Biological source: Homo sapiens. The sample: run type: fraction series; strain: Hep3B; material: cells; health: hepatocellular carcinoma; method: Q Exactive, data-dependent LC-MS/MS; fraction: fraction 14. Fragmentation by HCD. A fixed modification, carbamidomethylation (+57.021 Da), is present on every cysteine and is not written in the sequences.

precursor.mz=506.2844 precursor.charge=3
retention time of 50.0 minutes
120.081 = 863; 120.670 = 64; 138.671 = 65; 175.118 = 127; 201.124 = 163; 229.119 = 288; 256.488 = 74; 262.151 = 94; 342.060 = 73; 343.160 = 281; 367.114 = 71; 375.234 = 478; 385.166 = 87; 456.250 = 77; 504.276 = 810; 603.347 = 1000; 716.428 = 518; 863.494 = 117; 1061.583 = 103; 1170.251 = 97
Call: VENLPTFLVELSR
Certainty: almost certain
Lower-ranked matches: none
Monoisotopic mass: 1515.8297 Da
Precursor error: +1.1 ppm
Explained intensity: 90%
Bond coverage: 10 of 12
Species: Homo sapiens
Measured neutral mass: 1515.831 Da
Order not shown by the fragments: V1-E2, P5-T6
Annotation:
603.347  y5
120.081  Imm-F
504.276  y4
716.428  y6
375.234  y3
229.119  b2
343.160  b3
201.124  a2
175.118  y1
863.494  y7
1061.583  y9
262.151  y2
456.250  b4